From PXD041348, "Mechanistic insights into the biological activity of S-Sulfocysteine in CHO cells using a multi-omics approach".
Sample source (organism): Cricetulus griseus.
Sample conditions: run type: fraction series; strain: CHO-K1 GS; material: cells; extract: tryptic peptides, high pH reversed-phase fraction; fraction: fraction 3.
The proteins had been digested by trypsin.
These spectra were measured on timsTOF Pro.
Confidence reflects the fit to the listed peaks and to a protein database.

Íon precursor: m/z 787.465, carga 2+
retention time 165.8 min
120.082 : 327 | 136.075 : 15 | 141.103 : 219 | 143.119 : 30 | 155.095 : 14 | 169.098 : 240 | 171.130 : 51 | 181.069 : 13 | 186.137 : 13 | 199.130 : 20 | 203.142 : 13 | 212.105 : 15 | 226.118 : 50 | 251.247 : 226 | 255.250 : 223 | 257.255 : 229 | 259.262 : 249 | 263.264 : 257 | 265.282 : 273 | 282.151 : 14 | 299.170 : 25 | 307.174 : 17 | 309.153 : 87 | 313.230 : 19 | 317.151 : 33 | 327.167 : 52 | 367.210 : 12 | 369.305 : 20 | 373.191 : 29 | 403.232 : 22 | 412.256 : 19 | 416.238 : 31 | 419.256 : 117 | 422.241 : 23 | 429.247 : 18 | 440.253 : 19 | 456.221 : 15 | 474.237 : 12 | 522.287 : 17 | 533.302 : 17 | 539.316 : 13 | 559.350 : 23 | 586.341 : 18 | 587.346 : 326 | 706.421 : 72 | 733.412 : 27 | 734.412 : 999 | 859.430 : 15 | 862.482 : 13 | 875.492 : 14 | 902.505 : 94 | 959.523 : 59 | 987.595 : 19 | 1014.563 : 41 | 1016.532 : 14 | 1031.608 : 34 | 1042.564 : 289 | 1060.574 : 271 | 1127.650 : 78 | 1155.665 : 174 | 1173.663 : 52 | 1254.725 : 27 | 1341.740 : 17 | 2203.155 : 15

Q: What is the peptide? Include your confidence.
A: [+304.2071]-NPAFPAGTIVVAL 0.99

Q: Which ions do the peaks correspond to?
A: 203.14 y(2), 987.60 y(10), 1155.67 y(12), 419.26 b(1), 587.35 b(3), 734.41 b(4), 902.51 b(6), 959.52 b(7), 1060.57 b(8), 1173.66 b(9), 1042.56 b(8)-H2O, 1254.73 b(10)-H2O, 559.35 a(3), 706.42 a(4), 141.10 int(PA-CO), 169.10 int(PA), 226.12 int(PAG), 327.17 int(PAGT), 440.25 int(PAGTI), 539.32 int(PAGTIV), 120.08 Imm-F